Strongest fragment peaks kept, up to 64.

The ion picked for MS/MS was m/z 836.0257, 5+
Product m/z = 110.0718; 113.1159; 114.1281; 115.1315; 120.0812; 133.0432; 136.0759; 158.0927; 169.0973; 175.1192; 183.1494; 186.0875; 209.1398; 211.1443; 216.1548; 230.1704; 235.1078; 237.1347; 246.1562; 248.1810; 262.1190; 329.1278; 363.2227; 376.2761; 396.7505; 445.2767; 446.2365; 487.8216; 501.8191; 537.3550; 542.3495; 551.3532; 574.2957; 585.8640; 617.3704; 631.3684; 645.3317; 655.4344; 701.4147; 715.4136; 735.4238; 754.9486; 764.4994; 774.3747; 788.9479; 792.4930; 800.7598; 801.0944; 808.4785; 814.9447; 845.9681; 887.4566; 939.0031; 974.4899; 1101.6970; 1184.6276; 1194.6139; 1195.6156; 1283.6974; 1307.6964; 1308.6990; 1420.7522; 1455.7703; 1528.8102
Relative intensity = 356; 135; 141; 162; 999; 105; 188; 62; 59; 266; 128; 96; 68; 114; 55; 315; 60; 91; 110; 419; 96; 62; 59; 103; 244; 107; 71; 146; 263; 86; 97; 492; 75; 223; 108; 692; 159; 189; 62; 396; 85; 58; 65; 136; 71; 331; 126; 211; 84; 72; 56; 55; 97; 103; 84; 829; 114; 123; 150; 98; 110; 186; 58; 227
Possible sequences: {"[TMT6plex]-AIQLHPLVC[Carbamidomethyl]PAFNADFDGDQM[Oxidation]AVHVPLSIEAQAEAR": "very high, 99%"}
Formula: C181[13C]4H288N49[15N]O56S2 | Precursor mass error: +3.6 ppm | Explained intensity: 70% | Bond coverage: 22 of 35 | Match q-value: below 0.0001 | Residues the ladder does not order: A1-Q3, P10-A11, A14-D15, F16-V23, P26-L27, A33-E34
Ion assignments: 110.0718 = H immonium; 120.0812 = F immonium; 133.0432 = C(cam) immonium; 158.0927 = y1-NH3; 169.0973 = int PA; 175.1192 = y1; 183.1494 = int PL-CO; 186.0875 = int NA; 209.1398 = int VH-CO; 211.1443 = int PL; 230.1704 = intact tag; 237.1347 = int VH; 246.1562 = y2; 262.1190 = int FN; 329.1278 = int C[Carbamidomethyl]PA; 396.7505 = b5²⁺; 445.2767 = b6²⁺; 446.2365 = y4; 501.8191 = b7²⁺; 542.3495 = b3; 551.3532 = b8²⁺; 574.2957 = y5; 631.3684 = b9²⁺; 645.3317 = y6; 655.4344 = b4; 715.4136 = b11²⁺; 764.4994 = a5; 774.3747 = y7; 788.9479 = b12²⁺; 792.4930 = b5; 845.9681 = b13²⁺; 887.4566 = y8; 939.0031 = b15²⁺; 974.4899 = y9; 1101.6970 = b8; 1184.6276 = y11; 1283.6974 = y12; 1420.7522 = y13

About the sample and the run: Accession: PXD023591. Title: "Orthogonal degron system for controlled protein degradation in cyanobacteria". The sample was prepared from Synechococcus elongatus PCC 7942 = FACHB-805. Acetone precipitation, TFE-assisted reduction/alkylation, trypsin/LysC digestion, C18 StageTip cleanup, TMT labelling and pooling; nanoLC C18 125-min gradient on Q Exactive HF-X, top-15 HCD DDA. Sample conditions: strain: PCC 7942; method: TMT labelling, nanoLC-MS/MS Q Exactive HF-X, HCD DDA; mixed conditions: uninduced, 2 h induced, 4 h induced degron system (3 replicates each). Proteolytic enzyme: trypsin.